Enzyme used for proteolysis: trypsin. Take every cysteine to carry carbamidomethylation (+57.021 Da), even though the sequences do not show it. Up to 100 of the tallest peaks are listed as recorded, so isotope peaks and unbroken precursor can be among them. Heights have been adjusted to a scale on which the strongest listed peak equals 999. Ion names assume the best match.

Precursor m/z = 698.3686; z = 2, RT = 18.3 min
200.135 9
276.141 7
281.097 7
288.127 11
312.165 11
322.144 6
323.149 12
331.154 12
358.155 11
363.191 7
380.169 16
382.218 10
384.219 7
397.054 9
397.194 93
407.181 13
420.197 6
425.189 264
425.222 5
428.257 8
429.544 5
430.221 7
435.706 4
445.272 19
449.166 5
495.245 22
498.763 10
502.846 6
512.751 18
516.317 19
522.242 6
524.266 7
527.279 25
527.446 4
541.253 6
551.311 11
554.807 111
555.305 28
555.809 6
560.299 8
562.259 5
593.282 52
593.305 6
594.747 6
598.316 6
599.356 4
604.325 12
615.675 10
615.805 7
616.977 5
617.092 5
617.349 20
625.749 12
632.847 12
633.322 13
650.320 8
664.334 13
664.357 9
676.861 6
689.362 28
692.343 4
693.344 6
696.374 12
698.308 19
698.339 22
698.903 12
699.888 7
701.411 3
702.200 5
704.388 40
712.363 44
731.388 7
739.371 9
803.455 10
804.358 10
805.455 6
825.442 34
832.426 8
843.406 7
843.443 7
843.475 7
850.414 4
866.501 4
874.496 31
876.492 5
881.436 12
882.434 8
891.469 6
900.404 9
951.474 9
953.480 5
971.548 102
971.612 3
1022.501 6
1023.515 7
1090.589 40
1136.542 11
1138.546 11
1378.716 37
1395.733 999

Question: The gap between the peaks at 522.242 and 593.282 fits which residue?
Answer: Observed 71.040, residue mass 71.037, matched to alanine (A).

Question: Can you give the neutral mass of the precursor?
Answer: 1394.723 Da, i.e. (m/z − 1.00728) × 2.

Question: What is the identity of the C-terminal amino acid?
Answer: The residue is lysine (K).

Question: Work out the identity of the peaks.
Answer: 407.18 [b4-18]; 425.19 [b4]; 445.27 [y4]; 516.32 [y5]; 522.24 [b5]; 527.28 [PAVSTA internal]; 554.81 [y11^2]; 555.31 [y11^2 13C]; 555.81 [y11^2 13C2]; 593.28 [b6]; 599.36 [y6-18]; 617.35 [y6]; 632.85 [y13^2]; 664.36 [a7]; 689.36 [p-18^2]; 692.34 [b7]; 704.39 [y7]; 803.46 [y8]; 874.50 [y9]; 951.47 [b10]; 971.55 [y10]; 1022.50 [b11]; 1090.59 [y11-18]; 1136.54 [b12]; 1395.73 [p]

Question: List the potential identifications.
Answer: MGVHPAVSTAANIK
Est. probability: 0.99

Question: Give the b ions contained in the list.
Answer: b4, b5, b6, b7, b10, b11 and b12.